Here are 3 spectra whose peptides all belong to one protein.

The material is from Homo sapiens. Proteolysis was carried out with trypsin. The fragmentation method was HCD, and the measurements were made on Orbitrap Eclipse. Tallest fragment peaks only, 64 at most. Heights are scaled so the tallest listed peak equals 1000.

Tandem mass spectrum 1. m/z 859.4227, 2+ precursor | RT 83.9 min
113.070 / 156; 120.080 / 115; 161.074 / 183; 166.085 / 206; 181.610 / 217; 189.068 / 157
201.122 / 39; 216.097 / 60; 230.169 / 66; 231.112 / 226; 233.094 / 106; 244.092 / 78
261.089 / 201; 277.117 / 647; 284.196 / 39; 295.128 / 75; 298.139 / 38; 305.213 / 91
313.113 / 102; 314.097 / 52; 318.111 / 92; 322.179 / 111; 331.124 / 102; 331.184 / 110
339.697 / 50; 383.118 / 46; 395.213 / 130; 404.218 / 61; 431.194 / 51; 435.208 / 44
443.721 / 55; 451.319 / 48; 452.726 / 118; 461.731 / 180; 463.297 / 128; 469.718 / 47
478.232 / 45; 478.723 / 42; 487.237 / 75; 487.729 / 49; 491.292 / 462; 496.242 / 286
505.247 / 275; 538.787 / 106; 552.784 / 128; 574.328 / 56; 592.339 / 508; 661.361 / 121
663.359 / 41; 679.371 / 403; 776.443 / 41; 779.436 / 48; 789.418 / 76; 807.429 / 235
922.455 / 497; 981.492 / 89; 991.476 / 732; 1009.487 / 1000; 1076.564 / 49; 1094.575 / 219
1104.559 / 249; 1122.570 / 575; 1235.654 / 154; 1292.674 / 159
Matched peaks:
imm. F 120.08
internal GM-CO 161.07
y(1)+ 166.09
internal GM 189.07
internal SL 201.12
internal SQ 216.10
internal ME-CO 233.09
internal QD 244.09
internal ME 261.09
y(2)-H2O+ 277.12
internal LLG 284.20
y(2)+ 295.13
intact tag 305.21
internal SQD-H2O 313.11
internal GME 318.11
internal SQD 331.12
internal LGME 431.19
a(1)+ 463.30
b(1)+ 491.29
b(2)-H2O+ 574.33
b(2)+ 592.34
b(3)-H2O+ 661.36
b(3)+ 679.37
a(4)+ 779.44
b(4)-H2O+ 789.42
b(4)+ 807.43
b(5)+ 922.46
a(6)+ 981.49
b(6)-H2O+ 991.48
b(6)+ 1009.49
a(7)+ 1094.58
b(7)-H2O+ 1104.56
b(7)+ 1122.57
b(8)+ 1235.65
b(9)+ 1292.67
Proposed peptides:
1. [TMTpro]-WTSQDSLLGMEF - 99%

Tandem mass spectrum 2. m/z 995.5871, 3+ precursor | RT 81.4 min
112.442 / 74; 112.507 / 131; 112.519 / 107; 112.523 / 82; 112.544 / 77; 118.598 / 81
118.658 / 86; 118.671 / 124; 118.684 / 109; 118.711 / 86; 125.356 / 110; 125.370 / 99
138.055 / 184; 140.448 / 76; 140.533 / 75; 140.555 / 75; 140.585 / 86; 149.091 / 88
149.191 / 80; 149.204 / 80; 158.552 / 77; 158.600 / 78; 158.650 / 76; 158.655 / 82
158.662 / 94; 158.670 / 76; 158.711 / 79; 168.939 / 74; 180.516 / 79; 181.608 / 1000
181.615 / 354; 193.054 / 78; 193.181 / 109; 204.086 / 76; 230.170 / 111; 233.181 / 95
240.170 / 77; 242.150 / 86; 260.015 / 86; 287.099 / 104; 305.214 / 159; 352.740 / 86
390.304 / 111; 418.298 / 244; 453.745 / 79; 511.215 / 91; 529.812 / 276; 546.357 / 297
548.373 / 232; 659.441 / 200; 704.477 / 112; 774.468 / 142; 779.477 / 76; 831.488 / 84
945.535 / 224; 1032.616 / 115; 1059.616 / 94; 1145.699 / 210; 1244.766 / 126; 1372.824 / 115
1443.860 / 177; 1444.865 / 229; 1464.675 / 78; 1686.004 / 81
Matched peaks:
internal N[Deamidated]GN 287.10
intact tag 305.21
y(3)++ 352.74
a(1)+ 390.30
b(1)+ 418.30
b(2)+ 546.36
y(2)+ 548.37
b(3)+ 659.44
y(3)+ 704.48
b(4)+ 774.47
b(5)+ 831.49
b(6)+ 945.54
y(6)+ 1032.62
y(7)+ 1145.70
y(8)+ 1244.77
y(9)+ 1372.82
y(10)+ 1443.86
y(10)+ isotope 1444.87
y(12)+ 1686.00
Proposed peptides:
1. [TMTpro]-LQLN[Deamidated]GNLQLELAQVLAQERPK[TMTpro] - 99%

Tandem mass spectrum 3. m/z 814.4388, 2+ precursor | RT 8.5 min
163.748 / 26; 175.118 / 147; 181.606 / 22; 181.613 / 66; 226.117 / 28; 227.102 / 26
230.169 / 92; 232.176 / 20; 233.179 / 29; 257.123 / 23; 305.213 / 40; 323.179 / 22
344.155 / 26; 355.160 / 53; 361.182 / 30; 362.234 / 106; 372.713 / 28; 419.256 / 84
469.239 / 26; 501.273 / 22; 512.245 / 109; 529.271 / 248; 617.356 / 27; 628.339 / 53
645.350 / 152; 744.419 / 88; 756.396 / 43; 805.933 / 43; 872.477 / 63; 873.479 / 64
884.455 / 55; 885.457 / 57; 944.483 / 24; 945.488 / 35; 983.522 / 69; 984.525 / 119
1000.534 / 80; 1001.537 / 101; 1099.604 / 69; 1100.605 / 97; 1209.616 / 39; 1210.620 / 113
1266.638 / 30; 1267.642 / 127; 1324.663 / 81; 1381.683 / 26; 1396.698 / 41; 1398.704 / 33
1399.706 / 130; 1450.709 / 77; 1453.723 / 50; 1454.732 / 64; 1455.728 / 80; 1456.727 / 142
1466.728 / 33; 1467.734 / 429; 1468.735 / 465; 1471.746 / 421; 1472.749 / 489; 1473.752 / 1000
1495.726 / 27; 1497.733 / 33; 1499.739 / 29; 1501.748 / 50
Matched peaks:
y(1)+ 175.12
internal PAG 226.12
intact tag 305.21
y(3)-NH3+ 344.16
internal PAGE 355.16
y(3)+ 361.18
b(1)+ 362.23
b(2)+ 419.26
y(5)-NH3+ 512.25
y(5)+ 529.27
a(4)+ 617.36
y(6)+ 628.34
b(4)+ 645.35
b(5)+ 744.42
y(7)+ 756.40
b(6)+ 872.48
b(6)+ isotope 873.48
y(8)+ 884.46
y(8)+ isotope 885.46
y(9)+ 983.52
b(7)+ 1000.53
b(7)+ isotope 1001.54
b(8)+ 1099.60
y(11)+ 1209.62
y(12)+ 1266.64
Proposed peptides:
1. [TMTpro]-GGPEVQQVPAGER - 99%

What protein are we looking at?
Fatty acid synthase (FASN, P49327).